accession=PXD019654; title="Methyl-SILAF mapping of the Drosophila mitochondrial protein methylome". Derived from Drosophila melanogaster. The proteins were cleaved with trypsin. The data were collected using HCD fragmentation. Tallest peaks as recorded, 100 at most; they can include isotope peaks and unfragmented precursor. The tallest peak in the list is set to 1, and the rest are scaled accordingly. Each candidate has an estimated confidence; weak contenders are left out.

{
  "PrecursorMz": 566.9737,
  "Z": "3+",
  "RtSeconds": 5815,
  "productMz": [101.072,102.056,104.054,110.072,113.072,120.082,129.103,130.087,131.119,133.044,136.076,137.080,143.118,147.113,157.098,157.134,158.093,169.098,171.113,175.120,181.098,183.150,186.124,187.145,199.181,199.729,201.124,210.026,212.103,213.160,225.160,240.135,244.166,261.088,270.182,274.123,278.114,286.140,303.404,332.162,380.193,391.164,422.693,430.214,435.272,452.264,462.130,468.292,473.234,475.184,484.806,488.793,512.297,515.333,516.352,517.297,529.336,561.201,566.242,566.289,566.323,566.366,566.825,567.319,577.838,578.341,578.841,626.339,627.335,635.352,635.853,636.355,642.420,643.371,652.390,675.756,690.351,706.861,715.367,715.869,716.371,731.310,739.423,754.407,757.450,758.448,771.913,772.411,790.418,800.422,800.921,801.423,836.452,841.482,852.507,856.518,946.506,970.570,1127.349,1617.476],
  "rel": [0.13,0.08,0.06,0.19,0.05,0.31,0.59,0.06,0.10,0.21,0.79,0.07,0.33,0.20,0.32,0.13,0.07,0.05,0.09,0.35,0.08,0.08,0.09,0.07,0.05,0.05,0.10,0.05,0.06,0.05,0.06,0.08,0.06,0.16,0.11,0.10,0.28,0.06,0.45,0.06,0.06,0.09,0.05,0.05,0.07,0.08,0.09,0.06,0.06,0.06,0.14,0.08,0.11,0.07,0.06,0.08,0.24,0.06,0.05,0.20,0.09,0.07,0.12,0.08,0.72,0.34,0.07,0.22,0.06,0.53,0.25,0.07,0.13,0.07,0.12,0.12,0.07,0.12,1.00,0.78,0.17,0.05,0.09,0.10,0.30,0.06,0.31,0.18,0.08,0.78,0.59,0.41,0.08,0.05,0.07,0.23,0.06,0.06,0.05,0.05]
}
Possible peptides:
1) VGLC[+57.0215]DGEVLINPTRR (99%)
Modifications: carbamidomethylation on C4
Formula: C71H123N23O23S
Monoisotopic mass: 1697.8883 Da
Precursor mass error: +6.5 ppm
Matched intensity: 57%
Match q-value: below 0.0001
Protein: polyribonucleotide nucleotidyltransferase (PNPase, Q5U1D1)
Residues: 190-204
Matched peaks:
102.056: imm E
129.103: a2+
133.044: imm C(cam)
143.118: int GL-CO
157.098: b2+
158.093: y1-NH3+
171.113: int GL
175.120: y1+
212.103: int NP
213.160: int VL
270.182: b3+
274.123: int LC[+57.0215]
286.140: int GEV
430.214: b4+
435.272: y7++
462.130: int C[+57.0215]DGE
484.806: y8++
512.297: y4-NH3+
577.838: y10++
578.341: y10++ M+1
578.841: y10++ M+2
626.339: y5-NH3+
635.352: y11++
635.853: y11++ M+1
636.355: y11++ M+2
643.371: y5+
706.861: y12-NH3++
715.367: y12++
715.869: y12++ M+1
716.371: y12++ M+2
731.310: b7+
739.423: y6-NH3+
771.913: y13++
772.411: y13++ M+1
800.422: y14++
800.921: y14++ M+1
801.423: y14++ M+2
852.507: y7-NH3+